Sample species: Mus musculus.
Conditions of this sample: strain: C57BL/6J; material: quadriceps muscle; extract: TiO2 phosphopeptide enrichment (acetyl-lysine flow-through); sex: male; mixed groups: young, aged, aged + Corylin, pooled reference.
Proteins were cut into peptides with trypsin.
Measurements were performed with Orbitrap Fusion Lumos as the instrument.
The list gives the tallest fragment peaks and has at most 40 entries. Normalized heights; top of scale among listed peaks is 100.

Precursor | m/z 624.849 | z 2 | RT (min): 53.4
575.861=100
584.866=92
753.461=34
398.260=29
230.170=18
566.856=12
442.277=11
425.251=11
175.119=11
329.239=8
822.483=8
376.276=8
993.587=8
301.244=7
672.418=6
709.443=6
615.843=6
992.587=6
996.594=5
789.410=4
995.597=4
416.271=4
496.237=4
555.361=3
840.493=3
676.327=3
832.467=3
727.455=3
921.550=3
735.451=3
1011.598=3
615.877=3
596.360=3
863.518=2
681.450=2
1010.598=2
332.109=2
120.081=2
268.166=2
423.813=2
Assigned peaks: 575.861 [p-H3PO4++], 753.461 [y7+], 398.260 [b2-H3PO4+], 230.170 [intact tag], 442.277 [y4+], 425.251 [y4-NH3+], 175.119 [y1+], 329.239 [b1+], 822.483 [y8-H3PO4+], 301.244 [a1+], 709.443 [b5-H3PO4+], 615.843 [p-H2O++], 789.410 [b5-H2O+], 496.237 [b2+], 555.361 [y5+], 676.327 [b4-H2O+], 735.451 [y7-H2O+], 596.360 [b4-H3PO4+], 863.518 [b7-H3PO4+], 268.166 [LPG internal]
Proposed peptide: [TMT6plex]-VS[Phospho]PTLPGLR [confident]
Bonds covered: 5 of 8 | Source protein: A kinase anchor protein 11 (Akap11, E9Q777) | Order not fixed by the main ion series: P3-T4, P6-L8